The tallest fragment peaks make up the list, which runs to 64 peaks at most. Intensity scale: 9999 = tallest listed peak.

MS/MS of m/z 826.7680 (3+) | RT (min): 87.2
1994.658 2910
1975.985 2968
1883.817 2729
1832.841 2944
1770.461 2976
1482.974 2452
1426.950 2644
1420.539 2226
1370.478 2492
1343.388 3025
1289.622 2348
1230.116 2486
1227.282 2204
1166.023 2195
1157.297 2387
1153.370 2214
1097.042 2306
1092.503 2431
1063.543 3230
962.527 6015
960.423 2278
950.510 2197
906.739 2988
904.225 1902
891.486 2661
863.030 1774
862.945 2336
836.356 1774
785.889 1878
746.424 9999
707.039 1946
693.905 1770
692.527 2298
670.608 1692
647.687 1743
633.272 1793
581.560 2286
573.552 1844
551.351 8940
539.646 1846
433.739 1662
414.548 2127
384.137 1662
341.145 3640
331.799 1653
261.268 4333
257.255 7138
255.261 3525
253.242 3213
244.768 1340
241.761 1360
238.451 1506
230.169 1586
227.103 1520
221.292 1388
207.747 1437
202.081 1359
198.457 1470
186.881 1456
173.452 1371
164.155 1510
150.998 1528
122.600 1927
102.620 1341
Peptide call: [TMT6plex]-AIHPENAPENISTEPESGK[TMT6plex]
Confidence: high, 90%
Not ruled out: none
Modifications: a TMT 6/10/11-plex tag on the N-terminus and a TMT 6/10/11-plex tag on K19
Elemental formula: C101[13C]8H174N26[15N]2O37
Calculated monoisotopic mass: 2477.2804 Da
Precursor mass error: +0.7 ppm
Cleavages seen: 5 of 18
Protein's organism: Mytilus galloprovincialis
Measured neutral mass: 2477.282 Da
Stretches of unproven order: A1-H3, P4-N6, P8-I11, S12-E14, P15-K19
Peak annotations: 746.424 (y5), 1063.543 (y8), 551.351 (b3), 891.486 (b6), 962.527 (b7), 785.889 (y13-NH3²⁺), 341.145 (internal PEN), 230.169 (intact tag)

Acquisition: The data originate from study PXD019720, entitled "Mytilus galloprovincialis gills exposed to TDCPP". Derived from Mytilus galloprovincialis. The digesting enzyme was trypsin. MS used: LTQ Orbitrap Elite.